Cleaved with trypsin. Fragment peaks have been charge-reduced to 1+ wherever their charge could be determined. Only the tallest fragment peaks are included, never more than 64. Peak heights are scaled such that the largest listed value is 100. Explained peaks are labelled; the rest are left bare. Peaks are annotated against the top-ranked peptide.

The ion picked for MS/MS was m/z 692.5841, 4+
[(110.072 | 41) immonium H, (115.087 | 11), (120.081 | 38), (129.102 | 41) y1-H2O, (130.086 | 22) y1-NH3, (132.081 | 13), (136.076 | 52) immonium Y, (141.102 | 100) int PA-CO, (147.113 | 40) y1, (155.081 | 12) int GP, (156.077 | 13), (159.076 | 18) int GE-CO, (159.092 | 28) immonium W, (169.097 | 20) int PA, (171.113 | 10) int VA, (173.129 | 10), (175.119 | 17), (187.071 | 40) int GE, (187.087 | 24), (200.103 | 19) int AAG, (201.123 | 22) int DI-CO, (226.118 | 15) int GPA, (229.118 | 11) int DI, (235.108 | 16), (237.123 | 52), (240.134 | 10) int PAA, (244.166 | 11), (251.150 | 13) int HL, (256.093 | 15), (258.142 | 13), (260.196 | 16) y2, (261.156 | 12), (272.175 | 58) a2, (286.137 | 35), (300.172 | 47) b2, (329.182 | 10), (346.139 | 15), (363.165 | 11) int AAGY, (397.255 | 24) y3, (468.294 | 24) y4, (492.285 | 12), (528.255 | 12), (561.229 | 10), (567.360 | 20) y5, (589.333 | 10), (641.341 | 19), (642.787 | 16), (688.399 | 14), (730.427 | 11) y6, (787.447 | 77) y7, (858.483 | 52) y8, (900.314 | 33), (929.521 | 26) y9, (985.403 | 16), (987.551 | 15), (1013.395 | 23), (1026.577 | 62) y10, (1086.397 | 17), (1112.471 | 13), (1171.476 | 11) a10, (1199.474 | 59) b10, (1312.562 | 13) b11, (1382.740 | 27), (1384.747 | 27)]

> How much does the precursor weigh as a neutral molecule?
Neutral mass: 2766.307 Da; formula: (m/z − 1.00728) × 4.

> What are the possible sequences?
LWVDNHGDM(ox)DIVGESGPAAGYVAHLK
Confidence in the match: confident, 99%

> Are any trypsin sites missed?
No, none.

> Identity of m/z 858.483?
For m/z 858.483, the assignment is y8: the last 8 residues (AGYVAHLK), charge 1+.